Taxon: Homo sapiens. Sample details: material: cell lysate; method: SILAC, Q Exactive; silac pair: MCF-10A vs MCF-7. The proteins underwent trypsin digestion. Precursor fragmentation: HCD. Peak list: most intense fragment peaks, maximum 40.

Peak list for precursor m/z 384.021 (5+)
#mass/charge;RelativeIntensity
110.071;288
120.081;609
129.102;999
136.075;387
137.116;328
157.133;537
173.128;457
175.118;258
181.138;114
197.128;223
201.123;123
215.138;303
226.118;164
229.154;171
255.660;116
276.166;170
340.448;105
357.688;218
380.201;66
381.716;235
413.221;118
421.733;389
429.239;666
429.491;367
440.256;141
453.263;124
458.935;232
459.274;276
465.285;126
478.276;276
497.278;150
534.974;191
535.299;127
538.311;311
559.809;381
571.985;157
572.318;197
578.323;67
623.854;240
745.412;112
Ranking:
* AIELDKKYIKGYYRR (99%)
PTMs: none | Theoretical neutral mass: 1915.0680 Da | Matched intensity: 33% | Order taken from the database: A1-E3, G11-R14
Ions assigned: imm Y at 136.075 | a2 at 157.133 | y1 at 175.118 | y5^2+ at 357.688 | y6-17^2+ at 413.221 | y6^2+ at 421.733 | y10^3+ at 458.935 | y7^2+ at 478.276 | y11^3+ at 497.278 | y12^3+ at 534.974 | y8^2+ at 559.809 | y9^2+ at 623.854 | y11^2+ at 745.412